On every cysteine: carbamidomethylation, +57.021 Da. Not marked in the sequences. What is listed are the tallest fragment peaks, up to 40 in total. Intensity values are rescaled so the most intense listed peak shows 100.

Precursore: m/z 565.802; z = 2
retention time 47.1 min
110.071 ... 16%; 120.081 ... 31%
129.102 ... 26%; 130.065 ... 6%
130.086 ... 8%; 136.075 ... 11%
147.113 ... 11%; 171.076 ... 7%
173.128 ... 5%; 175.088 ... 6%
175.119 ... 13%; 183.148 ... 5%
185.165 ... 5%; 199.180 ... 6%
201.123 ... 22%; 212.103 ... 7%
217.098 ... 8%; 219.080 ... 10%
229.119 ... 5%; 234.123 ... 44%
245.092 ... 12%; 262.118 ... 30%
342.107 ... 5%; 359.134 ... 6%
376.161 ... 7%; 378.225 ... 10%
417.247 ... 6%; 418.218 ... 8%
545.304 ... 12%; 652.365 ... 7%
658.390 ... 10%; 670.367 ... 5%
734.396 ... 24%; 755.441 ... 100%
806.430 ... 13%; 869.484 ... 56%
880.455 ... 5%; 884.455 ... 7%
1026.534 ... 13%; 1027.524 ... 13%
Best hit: NFNPLQIER
Posterior probability: 0.99
Chemical formula: C50H79N15O15
Intensity explained: 57%
Backbone bonds with an ion: 6 of 8
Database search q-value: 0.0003
Taxon: Mus musculus
Peptide ends: one end was not made by the enzyme
Order not fixed by the main ion series: N1-F2, I7-E8
Fragment ions:
110.071 ... 16% "?"; 120.081 ... 31% "Imm-F"
129.102 ... 26% "?"; 130.065 ... 6% "?"
130.086 ... 8% "?"; 136.075 ... 11% "?"
147.113 ... 11% "?"; 171.076 ... 7% "?"
173.128 ... 5% "?"; 175.088 ... 6% "?"
175.119 ... 13% "y1"; 183.148 ... 5% "?"
185.165 ... 5% "?"; 199.180 ... 6% "?"
201.123 ... 22% "?"; 212.103 ... 7% "internal-NP"
217.098 ... 8% "?"; 219.080 ... 10% "?"
229.119 ... 5% "?"; 234.123 ... 44% "a2"
245.092 ... 12% "b2-NH3"; 262.118 ... 30% "b2"
342.107 ... 5% "?"; 359.134 ... 6% "b3-NH3"
376.161 ... 7% "b3"; 378.225 ... 10% "y6^2"
417.247 ... 6% "y3"; 418.218 ... 8% "?"
545.304 ... 12% "y4"; 652.365 ... 7% "?"
658.390 ... 10% "y5"; 670.367 ... 5% "?"
734.396 ... 24% "?"; 755.441 ... 100% "y6"
806.430 ... 13% "?"; 869.484 ... 56% "y7"
880.455 ... 5% "?"; 884.455 ... 7% "?"
1026.534 ... 13% "?"; 1027.524 ... 13% "?"

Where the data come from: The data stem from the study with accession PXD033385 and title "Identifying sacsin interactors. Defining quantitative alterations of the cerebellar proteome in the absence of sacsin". Species in the dataset: Homo sapiens and Mus musculus. Experimental condition: strain: C57BL/6; material: cerebellum; genotype: Sacs knockout; extract: whole tissue lysate (8 M urea); method: Orbitrap Exploris 480. Protease: trypsin. Tandem mass spectra were obtained by HCD.